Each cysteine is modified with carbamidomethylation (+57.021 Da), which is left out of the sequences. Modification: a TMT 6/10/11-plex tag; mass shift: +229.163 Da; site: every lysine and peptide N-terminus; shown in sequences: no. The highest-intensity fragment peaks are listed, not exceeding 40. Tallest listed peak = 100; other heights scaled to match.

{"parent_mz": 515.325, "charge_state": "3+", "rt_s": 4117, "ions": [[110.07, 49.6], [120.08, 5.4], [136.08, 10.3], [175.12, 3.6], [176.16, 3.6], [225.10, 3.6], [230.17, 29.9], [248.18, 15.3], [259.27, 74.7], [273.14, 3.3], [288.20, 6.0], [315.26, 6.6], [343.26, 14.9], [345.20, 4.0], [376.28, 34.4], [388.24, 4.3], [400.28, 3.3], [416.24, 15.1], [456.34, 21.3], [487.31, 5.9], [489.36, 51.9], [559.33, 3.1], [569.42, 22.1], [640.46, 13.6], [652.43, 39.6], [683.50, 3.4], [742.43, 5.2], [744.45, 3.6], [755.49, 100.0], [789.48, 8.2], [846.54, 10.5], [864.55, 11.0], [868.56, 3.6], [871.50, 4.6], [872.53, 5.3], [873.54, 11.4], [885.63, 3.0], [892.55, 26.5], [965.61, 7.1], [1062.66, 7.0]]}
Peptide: LLLADHYLK [99%]
Bonds covered: 8 of 8; Species: Bacillus subtilis; Observed mass: 1542.953 Da; Order not shown by the fragments: none
Assignments:
110.07: immonium H
136.08: immonium Y
230.17: cleaved tag
315.26: a1+
343.26: b1+
376.28: y1+
456.34: b2+
489.36: y2+
569.42: b3+
640.46: b4+
652.43: y3+
755.49: b5+
789.48: y4+
864.55: a6+
892.55: b6+

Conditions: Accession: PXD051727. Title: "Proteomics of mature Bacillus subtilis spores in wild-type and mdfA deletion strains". The biological material was derived from Bacillus subtilis PY79. Experimental condition: strain: PY79; material: mature spores; extract: high pH reversed-phase peptide fraction; fraction: 6. Proteolysis was carried out with trypsin. The spectra were recorded on Orbitrap Fusion.